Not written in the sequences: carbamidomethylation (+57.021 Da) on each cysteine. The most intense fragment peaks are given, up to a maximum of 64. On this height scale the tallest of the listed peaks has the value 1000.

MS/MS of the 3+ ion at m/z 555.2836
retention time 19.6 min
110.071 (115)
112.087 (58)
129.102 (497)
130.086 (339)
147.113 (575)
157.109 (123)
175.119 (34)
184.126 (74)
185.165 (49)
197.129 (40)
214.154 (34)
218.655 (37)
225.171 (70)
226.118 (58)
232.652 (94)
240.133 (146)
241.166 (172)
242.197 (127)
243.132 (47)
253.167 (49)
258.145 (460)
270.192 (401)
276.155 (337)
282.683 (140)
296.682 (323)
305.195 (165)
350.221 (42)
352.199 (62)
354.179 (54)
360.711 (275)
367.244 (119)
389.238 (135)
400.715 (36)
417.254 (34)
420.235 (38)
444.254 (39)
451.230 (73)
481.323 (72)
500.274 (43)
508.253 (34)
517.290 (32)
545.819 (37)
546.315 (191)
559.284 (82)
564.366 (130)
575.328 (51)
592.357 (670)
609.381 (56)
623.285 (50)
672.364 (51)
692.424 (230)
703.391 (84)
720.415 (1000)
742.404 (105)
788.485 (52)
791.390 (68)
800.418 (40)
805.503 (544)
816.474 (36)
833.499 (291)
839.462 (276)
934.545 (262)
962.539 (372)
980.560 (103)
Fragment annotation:
- y(1), 175.12
- y(4), 508.25
- y(5), 623.29
- b(3), 350.22
- b(6), 672.36
- b(7), 800.42
- b(7)++, 400.72
- y(1)-H2O, 157.11
- y(5)-CH4SO, 559.28
- a(2), 185.17
- H immonium, 110.07
- R-NH3 immonium, 112.09
Possible peptides:
1. VLHHQGQQLDSVM[+15.9949]R (confidence 0.90)
Molecular formula: C69H114N24O22S
Monoisotopic mass: 1662.8260 Da
Precursor mass error: +1.8 ppm
Explained intensity: 7%
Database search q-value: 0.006
Protein match: Synaptosomal-associated protein 47 (SNAP47, Q5SQN1)
Protein positions: 184-197
Neutral mass: 1662.829 Da
Residues the ladder does not order: V1-H3, H4-G6, Q8-L9, S11-M13
Further peaks fit a co-eluting peptide: RLPPQQIEK (2+, m/z 554.83): y(1) 147.11, b(2) 270.19, y(2) 276.16, b(3) 367.24, b(5) 592.36, b(6) 720.42, b(7) 833.50, y(7) 839.46

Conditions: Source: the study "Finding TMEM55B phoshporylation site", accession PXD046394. The origin of the sample is Homo sapiens. Sample conditions: strain: U2OS; material: cells; genotype: TMEM55B wild type-GFP expression (adenovirus); treatment: sodium arsenite; dose: 300 µM; time: 2 h; extract: GFP pull-down, gel band, chymotrypsin digest. Instrument = Orbitrap Fusion Lumos; fragmentation = HCD.